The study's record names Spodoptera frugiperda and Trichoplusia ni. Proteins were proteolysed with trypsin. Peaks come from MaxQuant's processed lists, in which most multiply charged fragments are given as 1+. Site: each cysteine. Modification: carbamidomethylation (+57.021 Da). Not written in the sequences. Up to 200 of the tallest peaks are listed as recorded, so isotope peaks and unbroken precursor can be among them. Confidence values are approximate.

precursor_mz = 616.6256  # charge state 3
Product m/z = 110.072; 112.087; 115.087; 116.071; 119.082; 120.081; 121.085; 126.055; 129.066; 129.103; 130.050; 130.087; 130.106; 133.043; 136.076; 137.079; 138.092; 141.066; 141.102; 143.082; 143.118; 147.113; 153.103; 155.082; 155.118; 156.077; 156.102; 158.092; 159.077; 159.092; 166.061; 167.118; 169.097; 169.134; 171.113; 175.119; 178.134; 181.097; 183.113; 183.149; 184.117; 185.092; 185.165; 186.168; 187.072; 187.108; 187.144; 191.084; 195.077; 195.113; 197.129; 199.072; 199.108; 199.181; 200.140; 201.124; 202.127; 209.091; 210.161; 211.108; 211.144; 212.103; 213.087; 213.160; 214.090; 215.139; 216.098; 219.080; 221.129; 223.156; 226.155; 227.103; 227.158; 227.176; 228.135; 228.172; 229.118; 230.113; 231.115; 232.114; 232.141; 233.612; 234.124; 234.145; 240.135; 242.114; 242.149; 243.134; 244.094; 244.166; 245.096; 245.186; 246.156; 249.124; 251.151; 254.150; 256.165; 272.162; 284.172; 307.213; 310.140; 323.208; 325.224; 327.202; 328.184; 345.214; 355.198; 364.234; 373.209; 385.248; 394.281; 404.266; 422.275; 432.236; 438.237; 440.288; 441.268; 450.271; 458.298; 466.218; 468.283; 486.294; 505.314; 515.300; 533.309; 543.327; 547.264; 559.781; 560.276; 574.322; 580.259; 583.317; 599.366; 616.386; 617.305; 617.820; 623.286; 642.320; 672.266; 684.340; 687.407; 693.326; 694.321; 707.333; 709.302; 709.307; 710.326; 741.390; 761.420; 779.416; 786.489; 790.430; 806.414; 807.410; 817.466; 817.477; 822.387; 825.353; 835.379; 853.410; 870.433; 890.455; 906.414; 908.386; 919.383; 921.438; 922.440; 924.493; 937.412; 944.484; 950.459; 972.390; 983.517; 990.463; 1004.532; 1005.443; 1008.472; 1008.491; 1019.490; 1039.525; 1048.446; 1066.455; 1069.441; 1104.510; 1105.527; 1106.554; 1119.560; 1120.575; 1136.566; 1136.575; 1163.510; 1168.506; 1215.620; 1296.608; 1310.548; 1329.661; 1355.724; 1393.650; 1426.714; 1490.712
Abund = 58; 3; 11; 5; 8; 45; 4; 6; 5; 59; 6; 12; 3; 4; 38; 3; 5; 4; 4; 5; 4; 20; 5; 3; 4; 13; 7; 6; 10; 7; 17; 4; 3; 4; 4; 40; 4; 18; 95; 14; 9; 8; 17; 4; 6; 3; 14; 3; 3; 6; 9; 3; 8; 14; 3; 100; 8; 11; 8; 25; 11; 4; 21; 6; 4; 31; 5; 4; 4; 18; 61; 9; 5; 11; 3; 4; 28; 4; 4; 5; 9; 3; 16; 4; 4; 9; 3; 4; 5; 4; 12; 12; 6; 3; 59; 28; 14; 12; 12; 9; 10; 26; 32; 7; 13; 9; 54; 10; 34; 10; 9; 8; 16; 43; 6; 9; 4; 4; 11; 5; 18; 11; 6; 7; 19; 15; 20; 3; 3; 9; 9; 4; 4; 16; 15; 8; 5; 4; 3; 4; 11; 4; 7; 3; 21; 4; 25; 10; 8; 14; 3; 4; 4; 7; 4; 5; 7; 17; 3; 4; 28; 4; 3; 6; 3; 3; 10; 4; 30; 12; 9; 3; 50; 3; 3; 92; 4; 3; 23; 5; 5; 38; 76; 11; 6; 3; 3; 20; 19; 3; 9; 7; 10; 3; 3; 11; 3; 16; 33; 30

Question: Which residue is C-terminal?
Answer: Arginine (R)

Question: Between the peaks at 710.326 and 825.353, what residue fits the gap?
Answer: Delta = 115.027; match: aspartate (D) (residue mass 115.027).

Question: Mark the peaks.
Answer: 175.119 y1 +R, 246.156 y2 +A, 432.236 y3 +W, 547.264 y4 +D, 710.326 y5 +Y, 825.353 y6 +D, 972.390 y7 +M[Oxidation], 1069.441 y8 +P, 1168.506 y9 +V, 1296.608 y10 +K, 1393.650 y11 +P, 1490.712 y12 +P, 229.118 b2 +EV, 158.092 y1-NH3, 908.386 y7-CH4SO, 1005.443 y8-CH4SO, 1104.510 y9-CH4SO, 1329.661 y11-CH4SO, 1426.714 y12-CH4SO, 211.108 b2-H2O, 761.420 b7-H2O, 201.124 a2, 323.208 PPK internal, 325.224 PKV internal, 422.275 PPKV internal, 684.340 PKVPM[Oxidation]D internal, 112.087 immonium R-NH3, 136.076 immonium Y, 159.092 immonium W, 137.079 immonium Y 13C, 202.127 a2 13C

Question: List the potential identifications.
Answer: EVEPPKVPM[Oxidation]DYDWAR, highly likely

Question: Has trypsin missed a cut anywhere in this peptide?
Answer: The enzyme failed to cut after K6, giving a count of 1.

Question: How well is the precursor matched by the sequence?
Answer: From the calculated m/z, 616.6259, an error of -0.5 ppm follows.

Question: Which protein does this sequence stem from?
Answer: ATP-citrate synthase (LOC118278502, A0A9R0F5G6, Spodoptera frugiperda), residues 810 to 824; number of other genes with the same peptide: 1.

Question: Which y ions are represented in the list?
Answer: y1, y2, y3, y4, y5, y6, y7, y8, y9, y10, y11 and y12.